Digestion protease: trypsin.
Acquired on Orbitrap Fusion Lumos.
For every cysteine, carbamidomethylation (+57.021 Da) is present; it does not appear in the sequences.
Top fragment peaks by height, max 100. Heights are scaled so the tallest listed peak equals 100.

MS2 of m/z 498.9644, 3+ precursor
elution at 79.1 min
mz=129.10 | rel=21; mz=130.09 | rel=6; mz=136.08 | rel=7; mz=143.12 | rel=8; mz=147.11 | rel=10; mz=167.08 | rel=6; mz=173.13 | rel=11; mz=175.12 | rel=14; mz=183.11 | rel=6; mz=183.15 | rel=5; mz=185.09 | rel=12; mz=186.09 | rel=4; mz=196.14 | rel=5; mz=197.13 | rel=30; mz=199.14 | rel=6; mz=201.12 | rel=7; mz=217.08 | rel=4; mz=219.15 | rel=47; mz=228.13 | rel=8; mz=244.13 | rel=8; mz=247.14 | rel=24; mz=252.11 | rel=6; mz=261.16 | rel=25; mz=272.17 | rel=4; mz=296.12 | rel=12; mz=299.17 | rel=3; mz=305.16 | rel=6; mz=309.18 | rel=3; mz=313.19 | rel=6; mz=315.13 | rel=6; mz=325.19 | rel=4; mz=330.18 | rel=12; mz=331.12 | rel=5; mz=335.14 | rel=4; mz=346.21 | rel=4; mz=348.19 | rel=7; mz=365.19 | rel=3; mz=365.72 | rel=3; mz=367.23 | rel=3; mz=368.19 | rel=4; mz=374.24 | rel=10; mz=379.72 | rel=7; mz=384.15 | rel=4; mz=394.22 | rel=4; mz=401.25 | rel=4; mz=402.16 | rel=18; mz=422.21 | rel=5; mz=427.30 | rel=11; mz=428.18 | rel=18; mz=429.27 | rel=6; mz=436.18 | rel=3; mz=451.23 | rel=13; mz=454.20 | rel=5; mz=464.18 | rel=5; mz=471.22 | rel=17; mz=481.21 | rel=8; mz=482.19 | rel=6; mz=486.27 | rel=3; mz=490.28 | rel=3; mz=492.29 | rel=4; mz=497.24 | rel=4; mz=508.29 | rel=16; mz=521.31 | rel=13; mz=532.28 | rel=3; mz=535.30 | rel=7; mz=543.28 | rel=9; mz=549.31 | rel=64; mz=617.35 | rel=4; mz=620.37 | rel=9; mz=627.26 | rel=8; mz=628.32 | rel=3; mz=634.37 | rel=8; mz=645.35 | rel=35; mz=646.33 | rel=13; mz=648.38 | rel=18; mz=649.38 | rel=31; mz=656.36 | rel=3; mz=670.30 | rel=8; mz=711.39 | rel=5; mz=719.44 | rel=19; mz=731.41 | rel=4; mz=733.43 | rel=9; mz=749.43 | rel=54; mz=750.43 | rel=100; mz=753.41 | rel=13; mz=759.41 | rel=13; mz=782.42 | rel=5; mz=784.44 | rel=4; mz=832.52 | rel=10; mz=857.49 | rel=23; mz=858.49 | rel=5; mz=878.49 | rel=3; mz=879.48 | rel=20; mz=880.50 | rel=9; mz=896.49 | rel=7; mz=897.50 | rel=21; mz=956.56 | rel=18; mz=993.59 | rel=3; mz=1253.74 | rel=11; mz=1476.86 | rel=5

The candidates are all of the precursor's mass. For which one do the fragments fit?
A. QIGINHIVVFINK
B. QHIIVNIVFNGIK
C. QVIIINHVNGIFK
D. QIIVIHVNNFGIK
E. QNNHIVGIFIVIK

A; QIGINHIVVFINK.

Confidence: high
Assigned peaks:
mz,ion
129.10,y1-H2O+
130.09,y1-NH3+
147.11,y1+
244.13,y2-NH3+
261.16,y2+
299.17,b3+
346.21,internal VVF
365.19,internal INH
374.24,y3+
379.72,b7-H2O++
422.21,internal GINH
508.29,b5-H2O+
521.31,y4+
620.37,y5+
645.35,b6-H2O+
646.33,b6-NH3+
719.44,y6+
759.41,b7-NH3+
832.52,y7+
857.49,b8-H2O+
858.49,b8-NH3+
956.56,b9-H2O+
1253.74,y11+